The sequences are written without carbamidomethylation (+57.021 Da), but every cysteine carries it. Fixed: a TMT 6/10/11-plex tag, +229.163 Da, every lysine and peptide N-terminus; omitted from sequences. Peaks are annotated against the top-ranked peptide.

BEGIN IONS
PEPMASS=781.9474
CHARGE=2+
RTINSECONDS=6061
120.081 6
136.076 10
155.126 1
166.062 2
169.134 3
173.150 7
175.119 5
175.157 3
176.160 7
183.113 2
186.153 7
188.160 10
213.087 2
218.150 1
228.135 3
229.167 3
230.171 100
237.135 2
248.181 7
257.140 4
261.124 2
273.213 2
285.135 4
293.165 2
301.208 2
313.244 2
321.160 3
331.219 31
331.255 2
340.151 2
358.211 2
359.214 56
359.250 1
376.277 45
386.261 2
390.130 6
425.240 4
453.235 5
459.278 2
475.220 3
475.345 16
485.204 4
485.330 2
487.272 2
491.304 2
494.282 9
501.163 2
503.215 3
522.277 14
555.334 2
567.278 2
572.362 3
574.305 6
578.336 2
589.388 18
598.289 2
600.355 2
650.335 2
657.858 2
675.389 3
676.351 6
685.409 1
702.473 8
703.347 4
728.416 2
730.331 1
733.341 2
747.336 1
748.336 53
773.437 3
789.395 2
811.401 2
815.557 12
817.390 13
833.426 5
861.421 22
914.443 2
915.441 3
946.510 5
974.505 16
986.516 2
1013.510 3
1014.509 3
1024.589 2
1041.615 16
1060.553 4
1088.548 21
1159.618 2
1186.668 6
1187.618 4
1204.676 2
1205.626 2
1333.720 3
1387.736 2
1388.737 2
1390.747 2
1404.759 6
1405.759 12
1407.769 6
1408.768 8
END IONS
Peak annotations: immonium Y = 136.076; int LN = 228.135; tag ion = 230.171; a(1) = 331.219; int Q[Ammonia-loss]DL = 340.151; b(1) = 359.214; y(1)-NH3 = 359.250; y(1) = 376.277; int YQ[Ammonia-loss]D = 390.130; int Q[Ammonia-loss]DLL = 453.235; y(2) = 475.345; a(2) = 494.282; int YQ[Ammonia-loss]DL = 503.215; b(2) = 522.277; y(3)-NH3 = 572.362; y(3) = 589.388; y(4) = 702.473; b(4)-H2O = 730.331; b(4) = 748.336; parent-NH3 2+ = 773.437; y(5) = 815.557; a(5) = 833.426; b(5) = 861.421; a(6) = 946.510; b(6) = 974.505; y(7)-NH3 = 1024.589; y(7) = 1041.615; a(7) = 1060.553; b(7) = 1088.548; a(8) = 1159.618; y(8)-H2O = 1186.668; b(8) = 1187.618; y(8) = 1204.676
Interpretation: EYQ[Ammonia-loss]DLLNVK
Assignment confidence: 0.50

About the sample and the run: Derived from Mus musculus. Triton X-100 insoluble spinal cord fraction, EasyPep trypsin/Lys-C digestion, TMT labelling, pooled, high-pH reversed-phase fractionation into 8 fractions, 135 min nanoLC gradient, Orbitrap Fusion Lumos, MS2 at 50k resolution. Conditions of this sample: material: spinal cord, Triton X-100 insoluble fraction; extract: 0.5% Triton X-100 insoluble fraction. The proteins had been digested by trypsin. The experiment used Orbitrap Fusion Lumos as its mass spectrometer.